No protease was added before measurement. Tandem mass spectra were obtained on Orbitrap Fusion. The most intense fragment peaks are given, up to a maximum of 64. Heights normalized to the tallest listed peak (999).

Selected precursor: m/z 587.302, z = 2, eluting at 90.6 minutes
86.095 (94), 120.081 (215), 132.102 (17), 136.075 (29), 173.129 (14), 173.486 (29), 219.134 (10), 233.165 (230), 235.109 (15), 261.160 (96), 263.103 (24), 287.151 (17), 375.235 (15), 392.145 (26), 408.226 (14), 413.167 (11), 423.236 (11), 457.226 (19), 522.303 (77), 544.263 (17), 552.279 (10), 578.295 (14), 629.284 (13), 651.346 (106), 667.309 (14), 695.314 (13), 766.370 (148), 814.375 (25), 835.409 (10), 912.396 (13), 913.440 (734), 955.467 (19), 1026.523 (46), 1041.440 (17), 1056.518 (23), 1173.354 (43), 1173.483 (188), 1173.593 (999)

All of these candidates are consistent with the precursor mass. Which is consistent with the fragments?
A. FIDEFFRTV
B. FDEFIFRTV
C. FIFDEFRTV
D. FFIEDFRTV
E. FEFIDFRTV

C, sequence FIFDEFRTV. Matched b and y fragment ions: 9 for A, 8 for B, 12 for C, 8 for D and 6 for E.

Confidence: near certain, 99%
Fragment ions:
86.095: L/I immonium
120.081: F immonium
219.134: y2
233.165: a2
235.109: internal FD-CO
261.160: b2
263.103: internal FD
375.235: y3
392.145: internal FDE
408.226: b3
457.226: y7(2+)
522.303: y4
578.295: precursor-H2O(2+)
651.346: y5
766.370: y6
913.440: y7
955.467: b7
1026.523: y8
1056.518: b8
1173.593: precursor